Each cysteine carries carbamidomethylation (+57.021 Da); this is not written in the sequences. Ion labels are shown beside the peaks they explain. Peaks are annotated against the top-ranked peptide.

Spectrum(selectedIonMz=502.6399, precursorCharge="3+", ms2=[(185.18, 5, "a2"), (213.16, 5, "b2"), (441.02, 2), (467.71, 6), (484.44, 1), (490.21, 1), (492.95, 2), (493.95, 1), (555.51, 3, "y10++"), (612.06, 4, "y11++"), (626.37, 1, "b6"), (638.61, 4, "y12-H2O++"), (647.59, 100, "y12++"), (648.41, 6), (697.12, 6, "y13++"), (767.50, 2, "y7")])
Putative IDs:
1) IVALNDIGTVHILK 90%
Modified residues: none; Formula: C69H120N18O19; Calculated monoisotopic mass: 1504.8977 Da; Error: +0.1 ppm; Intensity explained: 88%; Observed mass: 1504.898 Da

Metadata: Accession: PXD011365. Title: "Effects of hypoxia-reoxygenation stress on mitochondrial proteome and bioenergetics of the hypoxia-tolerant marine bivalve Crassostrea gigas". Sample species: Magallana gigas. Sample details: material: gill mitochondria; extract: phosphoprotein-enriched mitochondrial proteins. For digestion, trypsin was used. Fragment tolerance: 0.5 m/z.